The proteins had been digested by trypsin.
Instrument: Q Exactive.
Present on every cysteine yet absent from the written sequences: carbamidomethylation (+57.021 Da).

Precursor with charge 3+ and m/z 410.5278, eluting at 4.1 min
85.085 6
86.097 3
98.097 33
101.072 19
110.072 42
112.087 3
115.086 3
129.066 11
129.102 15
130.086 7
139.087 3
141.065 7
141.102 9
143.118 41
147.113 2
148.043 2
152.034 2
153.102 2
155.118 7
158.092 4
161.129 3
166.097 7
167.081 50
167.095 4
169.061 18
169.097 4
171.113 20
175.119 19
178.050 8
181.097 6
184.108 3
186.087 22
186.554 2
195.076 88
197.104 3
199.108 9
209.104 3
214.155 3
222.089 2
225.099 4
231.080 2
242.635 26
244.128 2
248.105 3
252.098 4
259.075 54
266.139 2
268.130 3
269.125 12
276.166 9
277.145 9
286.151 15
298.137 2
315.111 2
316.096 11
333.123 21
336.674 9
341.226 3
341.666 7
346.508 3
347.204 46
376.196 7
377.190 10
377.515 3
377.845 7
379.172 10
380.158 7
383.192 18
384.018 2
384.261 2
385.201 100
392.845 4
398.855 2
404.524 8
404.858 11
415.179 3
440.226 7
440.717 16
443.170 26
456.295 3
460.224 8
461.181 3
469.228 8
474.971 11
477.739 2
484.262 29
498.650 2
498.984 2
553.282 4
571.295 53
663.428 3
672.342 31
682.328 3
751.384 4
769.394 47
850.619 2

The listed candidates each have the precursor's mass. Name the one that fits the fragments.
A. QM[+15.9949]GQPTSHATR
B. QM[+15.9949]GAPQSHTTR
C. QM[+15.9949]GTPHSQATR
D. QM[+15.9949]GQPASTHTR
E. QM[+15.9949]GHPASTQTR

A
Series b and y, matched ions: 14 for A, 4 for B, 5 for C, 9 for D and 4 for E.

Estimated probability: 0.99
Peak annotations:
175.12	y1
276.17	y2
347.20	y3
484.26	y4
242.64	y4²⁺
571.30	y5
286.15	y5²⁺
672.34	y6
336.67	y6²⁺
769.39	y7
385.20	y7²⁺
477.74	y9²⁺
333.12	b3
461.18	b4
158.09	y1-NH3
553.28	y5-H2O
277.15	y5-H2O²⁺
751.38	y7-H2O
376.20	y7-H2O²⁺
440.23	y8-H2O²⁺
440.72	y8-NH3²⁺
469.23	y9-NH3²⁺
259.08	b2-NH3
269.13	b3-CH4SO
315.11	b3-H2O
316.10	b3-NH3
443.17	b4-H2O
101.07	a1
248.11	a2
404.52	prec-H2O³⁺
171.11	int. PT-CO
181.10	int. PT-H2O
186.09	int. GQ
197.10	int. SH-CO
199.11	int. PT
209.10	int. HA
225.10	int. SH
110.07	H immonium
112.09	R-NH3 immonium
404.86	prec-H2O³⁺ isotope